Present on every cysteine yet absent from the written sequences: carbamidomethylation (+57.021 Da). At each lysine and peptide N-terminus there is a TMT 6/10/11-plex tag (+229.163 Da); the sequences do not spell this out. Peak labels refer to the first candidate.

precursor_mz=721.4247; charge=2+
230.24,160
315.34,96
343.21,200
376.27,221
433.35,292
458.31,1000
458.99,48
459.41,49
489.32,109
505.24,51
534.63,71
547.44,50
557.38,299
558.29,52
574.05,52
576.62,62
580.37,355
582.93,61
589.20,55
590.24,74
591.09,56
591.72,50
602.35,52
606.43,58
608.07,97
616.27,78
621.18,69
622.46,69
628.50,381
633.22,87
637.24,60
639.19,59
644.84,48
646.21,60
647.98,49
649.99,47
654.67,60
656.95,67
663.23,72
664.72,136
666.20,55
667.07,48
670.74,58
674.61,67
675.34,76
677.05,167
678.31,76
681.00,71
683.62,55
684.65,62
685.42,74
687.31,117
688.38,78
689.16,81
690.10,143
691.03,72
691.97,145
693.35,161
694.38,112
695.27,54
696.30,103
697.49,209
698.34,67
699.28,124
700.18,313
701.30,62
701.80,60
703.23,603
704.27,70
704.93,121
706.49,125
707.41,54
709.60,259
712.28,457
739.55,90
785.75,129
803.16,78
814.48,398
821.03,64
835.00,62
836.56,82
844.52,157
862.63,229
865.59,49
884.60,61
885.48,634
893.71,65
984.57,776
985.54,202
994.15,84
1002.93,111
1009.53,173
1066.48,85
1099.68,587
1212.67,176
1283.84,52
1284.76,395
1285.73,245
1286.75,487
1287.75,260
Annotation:
315.34: a1
343.21: b1
376.27: y1
433.35: y2
458.31: b2
557.38: b3
558.29: b3 iso1
580.37: y3
628.50: b4
697.49: b5-H2O
698.34: b5-H2O iso1
712.28: p-H2O²⁺
814.48: y5
844.52: b6-H2O
862.63: b6
885.48: y6
984.57: y7
985.54: y7 iso1
1009.53: b7
1066.48: b8
1099.68: y8
Candidates:
- IDVASFFGK (prob. 0.99)
Modified residues: only the fixed ones; Chemical formula: C63[13C]8H110N12[15N]2O17; Calculated mass: 1440.8382 Da; Intensity explained: 45%; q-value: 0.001; Protein match: Activity-dependent neuroprotector homeobox protein 2 (Adnp2, Q8CHC8); Location: 1115-1123; Species: Mus musculus; Neutral mass: 1440.835 Da; Order not fixed by the main ion series: S5-F6

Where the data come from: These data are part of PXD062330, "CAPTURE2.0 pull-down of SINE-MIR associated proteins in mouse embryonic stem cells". The sample material stems from Mus musculus. The sample: strain: embryonic stem cells; material: cells; extract: CAPTURE2.0 biotin pull-down (biotinylated dCas9 with MIR-targeting sgRNAs). Enzymatic digestion was performed using trypsin. Instrument: Orbitrap Eclipse (fragmentation by CID). Fragments were measured at unit resolution, so match them within 0.5 m/z.